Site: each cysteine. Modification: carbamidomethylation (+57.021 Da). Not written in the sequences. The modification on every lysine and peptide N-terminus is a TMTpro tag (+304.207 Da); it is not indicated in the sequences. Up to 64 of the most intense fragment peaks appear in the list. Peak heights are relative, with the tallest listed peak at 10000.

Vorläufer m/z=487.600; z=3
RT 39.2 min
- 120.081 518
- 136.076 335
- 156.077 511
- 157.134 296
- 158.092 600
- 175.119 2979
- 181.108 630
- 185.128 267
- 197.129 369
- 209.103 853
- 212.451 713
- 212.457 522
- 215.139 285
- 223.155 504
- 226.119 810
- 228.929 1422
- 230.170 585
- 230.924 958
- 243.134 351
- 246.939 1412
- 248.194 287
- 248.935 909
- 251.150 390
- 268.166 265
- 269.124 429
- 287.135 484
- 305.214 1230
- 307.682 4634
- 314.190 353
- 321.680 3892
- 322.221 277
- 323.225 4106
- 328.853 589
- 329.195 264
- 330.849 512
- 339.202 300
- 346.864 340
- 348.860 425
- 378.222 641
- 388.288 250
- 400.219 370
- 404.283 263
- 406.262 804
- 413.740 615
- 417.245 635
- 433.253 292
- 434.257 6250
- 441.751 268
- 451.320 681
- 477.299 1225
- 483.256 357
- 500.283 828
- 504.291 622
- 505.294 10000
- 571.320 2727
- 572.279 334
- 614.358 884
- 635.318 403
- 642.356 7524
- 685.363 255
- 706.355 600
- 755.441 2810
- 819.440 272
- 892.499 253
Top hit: EAHLAAM(+15.99)LER
Conf.: almost certain
PTMs: oxidation on M7; Formula: C56[13C]7H106N16[15N]2O19S; Intensity explained: 66%; Protein's organism: Rattus norvegicus; Precursor neutral mass: 1459.778 Da; Order not fixed by the main ion series: A6-M7, L8-E9
Fragment assignments: 157.13 (int. LA-CO) | 158.09 (y1-NH3) | 175.12 (y1) | 181.11 (int. AH-CO) | 185.13 (int. LA) | 209.10 (int. AH) | 215.14 (int. LE-CO) | 223.16 (int. HL-CO) | 243.13 (int. LE) | 251.15 (int. HL) | 287.14 (y2-NH3) | 305.21 (cleaved tag) | 321.68 (b3++) | 378.22 (b4++) | 400.22 (y3-NH3) | 406.26 (a1) | 413.74 (b5++) | 417.25 (y3) | 434.26 (b1) | 477.30 (a2) | 500.28 (y4-CH4SO) | 505.29 (b2) | 571.32 (y5-CH4SO) | 614.36 (a3) | 635.32 (y5) | 642.36 (b3) | 706.36 (y6) | 755.44 (b4) | 819.44 (y7) | 892.50 (y8-CH4SO)

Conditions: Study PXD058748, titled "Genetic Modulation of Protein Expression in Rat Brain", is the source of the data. Source species: Rattus norvegicus. Experimental condition: material: whole brain. The proteins had been digested by trypsin. Instrument: Orbitrap Fusion (fragmentation by HCD).